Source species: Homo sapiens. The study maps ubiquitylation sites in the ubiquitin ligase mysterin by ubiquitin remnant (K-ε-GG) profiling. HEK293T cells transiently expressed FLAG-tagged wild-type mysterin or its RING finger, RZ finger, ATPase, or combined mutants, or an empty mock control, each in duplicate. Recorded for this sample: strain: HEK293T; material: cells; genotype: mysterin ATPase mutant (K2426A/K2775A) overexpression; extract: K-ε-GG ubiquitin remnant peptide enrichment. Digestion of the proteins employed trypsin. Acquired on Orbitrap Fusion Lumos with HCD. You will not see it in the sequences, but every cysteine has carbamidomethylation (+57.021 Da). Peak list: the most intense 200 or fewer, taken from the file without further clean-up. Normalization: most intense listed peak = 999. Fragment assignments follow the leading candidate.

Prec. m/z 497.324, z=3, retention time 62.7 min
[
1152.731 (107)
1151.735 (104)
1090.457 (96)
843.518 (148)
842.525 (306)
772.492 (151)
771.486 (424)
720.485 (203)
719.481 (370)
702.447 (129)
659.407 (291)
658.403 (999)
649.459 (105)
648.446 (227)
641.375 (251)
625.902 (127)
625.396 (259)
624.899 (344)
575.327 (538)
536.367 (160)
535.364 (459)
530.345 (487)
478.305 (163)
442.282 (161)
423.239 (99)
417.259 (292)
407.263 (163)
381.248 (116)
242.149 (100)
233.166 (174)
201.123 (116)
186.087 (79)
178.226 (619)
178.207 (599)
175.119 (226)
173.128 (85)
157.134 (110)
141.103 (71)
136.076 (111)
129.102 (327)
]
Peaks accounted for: 175.12 is y1, 242.15 is int(IQ), 417.26 is y2, 478.31 is y7++, 530.35 is y3, 535.36 is b5, 536.37 is b5 iso1, 624.90 is y10++, 625.40 is y10++ iso1, 625.90 is y10++ iso2, 641.38 is y4-NH3, 648.45 is b6, 658.40 is y4, 659.41 is y4 iso1, 702.45 is b7-NH3, 719.48 is b7, 720.49 is b7 iso1, 771.49 is y5, 772.49 is y5 iso1, 842.53 is y6, 1151.74 is y9, 1152.73 is y9 iso1
Rank 1: KLPPVLAIQLK[GG]R
Estimated confidence: 99%
Matched intensity: 62%; Backbone bonds with an ion: 9 of 11; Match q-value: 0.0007; Source protein: Ubiquitin carboxyl-terminal hydrolase 9X (USP9X, Q93008)